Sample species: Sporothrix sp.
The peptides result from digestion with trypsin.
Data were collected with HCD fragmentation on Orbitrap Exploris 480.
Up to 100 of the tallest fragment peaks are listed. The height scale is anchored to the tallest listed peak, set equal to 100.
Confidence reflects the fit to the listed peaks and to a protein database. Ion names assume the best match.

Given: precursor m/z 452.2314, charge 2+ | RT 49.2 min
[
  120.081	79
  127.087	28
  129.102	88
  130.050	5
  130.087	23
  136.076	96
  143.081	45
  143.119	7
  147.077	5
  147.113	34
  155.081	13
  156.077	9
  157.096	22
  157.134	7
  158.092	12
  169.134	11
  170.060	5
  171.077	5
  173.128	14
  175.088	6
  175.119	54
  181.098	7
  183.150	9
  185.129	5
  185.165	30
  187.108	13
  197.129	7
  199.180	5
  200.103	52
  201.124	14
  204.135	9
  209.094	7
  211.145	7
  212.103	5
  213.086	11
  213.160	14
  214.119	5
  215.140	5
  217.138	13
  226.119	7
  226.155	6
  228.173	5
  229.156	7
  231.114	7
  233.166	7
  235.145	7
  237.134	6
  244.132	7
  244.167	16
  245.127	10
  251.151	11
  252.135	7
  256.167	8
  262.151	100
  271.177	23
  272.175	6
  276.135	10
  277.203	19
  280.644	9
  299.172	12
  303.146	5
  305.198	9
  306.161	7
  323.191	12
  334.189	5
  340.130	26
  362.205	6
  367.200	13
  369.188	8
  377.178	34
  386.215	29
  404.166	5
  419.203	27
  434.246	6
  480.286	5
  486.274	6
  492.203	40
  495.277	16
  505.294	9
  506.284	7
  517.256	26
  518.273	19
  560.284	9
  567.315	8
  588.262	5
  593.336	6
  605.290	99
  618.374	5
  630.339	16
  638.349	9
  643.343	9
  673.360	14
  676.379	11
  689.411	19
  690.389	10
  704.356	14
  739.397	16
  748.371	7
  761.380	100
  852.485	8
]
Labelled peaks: 761.380 [y7]; 262.151 [y2]; 605.290 [y5]; 175.119 [y1]; 200.103 [b2]; 143.081 [b1]; 492.203 [y4]; 377.178 [y3]; 271.177 [a3]; 704.356 [y6]; 158.092 [y1-NH3]; 299.172 [b3]; 245.127 [y2-NH3]; 588.262 [y5-NH3]; 303.146 [y5 2+]
ID: [+43.0058]-VGVLDDSR [0.90]
PTMs: carbamylation on the N-terminus | Calculated monoisotopic mass: 902.4458 Da | Error: +2.8 ppm | Backbone bonds with an ion: 7 of 7 | Measured neutral mass: 902.448 Da | Order taken from the database: none